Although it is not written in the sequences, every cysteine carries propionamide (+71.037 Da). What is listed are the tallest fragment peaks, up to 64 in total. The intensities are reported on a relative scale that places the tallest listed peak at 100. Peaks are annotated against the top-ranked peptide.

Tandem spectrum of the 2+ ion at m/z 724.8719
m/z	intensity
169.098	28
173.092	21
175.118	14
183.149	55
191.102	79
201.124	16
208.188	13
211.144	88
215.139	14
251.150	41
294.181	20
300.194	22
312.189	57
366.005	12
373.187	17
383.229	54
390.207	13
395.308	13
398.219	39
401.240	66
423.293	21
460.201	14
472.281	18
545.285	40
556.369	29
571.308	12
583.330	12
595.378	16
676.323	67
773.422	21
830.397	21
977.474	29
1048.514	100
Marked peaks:
191.102,y2
401.240,y4
472.281,y5
773.422,y8
251.150,b2
398.219,b3
545.285,b4
676.323,b5
830.397,b7
977.474,b8
1048.514,b9
173.092,y2-H2O
383.229,y4-H2O
169.098,internal-AP
183.149,internal-PL-CO
211.144,internal-PL
215.139,internal-LT
373.187,internal-PGFA
Peptide candidates:
* LHFFMPGFAPLTA | confident
PTMs: none
Calculated monoisotopic mass: 1447.7322 Da
Observed mass: 1447.729 Da

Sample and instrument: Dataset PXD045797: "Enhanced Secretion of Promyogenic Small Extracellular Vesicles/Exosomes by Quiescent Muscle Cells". The sample is from Mus musculus. Exosome pellets from ultracentrifugation, lysed, 50 µg run on SDS-PAGE, lanes cut into 10 slices, reduced, alkylated, in-gel trypsin digest, C18 tip desalting; nanoLC on PepMap C18 25 cm column, 60 min gradient, Orbitrap Exploris 240. Recorded for this sample: strain: C2C12A2 myoblast subclone; material: small extracellular vesicles (exosomes) from culture supernatant; extract: ultracentrifugation exosome pellet, SDS-PAGE in-gel trypsin digest. The digestion used trypsin. Data were collected with HCD fragmentation on Orbitrap Exploris 240.